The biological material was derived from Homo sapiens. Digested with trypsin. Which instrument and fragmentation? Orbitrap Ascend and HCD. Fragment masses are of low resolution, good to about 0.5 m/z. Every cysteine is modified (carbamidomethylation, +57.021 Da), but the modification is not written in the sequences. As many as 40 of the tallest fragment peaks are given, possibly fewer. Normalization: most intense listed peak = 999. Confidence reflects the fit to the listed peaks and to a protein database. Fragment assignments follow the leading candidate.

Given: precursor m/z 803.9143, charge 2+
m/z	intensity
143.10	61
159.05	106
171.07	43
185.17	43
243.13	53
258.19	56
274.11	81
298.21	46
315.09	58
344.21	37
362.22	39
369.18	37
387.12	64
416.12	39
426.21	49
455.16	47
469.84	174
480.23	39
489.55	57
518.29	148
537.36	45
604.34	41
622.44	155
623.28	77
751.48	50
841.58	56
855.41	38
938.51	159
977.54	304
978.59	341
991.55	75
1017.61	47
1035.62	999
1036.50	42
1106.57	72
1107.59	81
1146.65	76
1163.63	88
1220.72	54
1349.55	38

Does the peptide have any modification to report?
Yes: a heavy SILAC label on R14.

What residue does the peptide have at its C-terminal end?
The residue is arginine (R).

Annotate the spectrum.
[(185.17, "y1"), (480.23, "y4"), (841.58, "y7"), (938.51, "y8"), (469.84, "y8 2+"), (1035.62, "y9"), (518.29, "y9 2+"), (1163.63, "y10"), (171.07, "b2"), (258.19, "b3"), (1017.61, "y9-H2O"), (1146.65, "y10-NH3"), (426.21, "b4-H2O"), (143.10, "a2"), (416.12, "a4"), (159.05, "Imm-W"), (1036.50, "y9 iso1")]

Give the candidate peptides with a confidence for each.
1) GLSWQPPPYTPTPR(+10) - 99%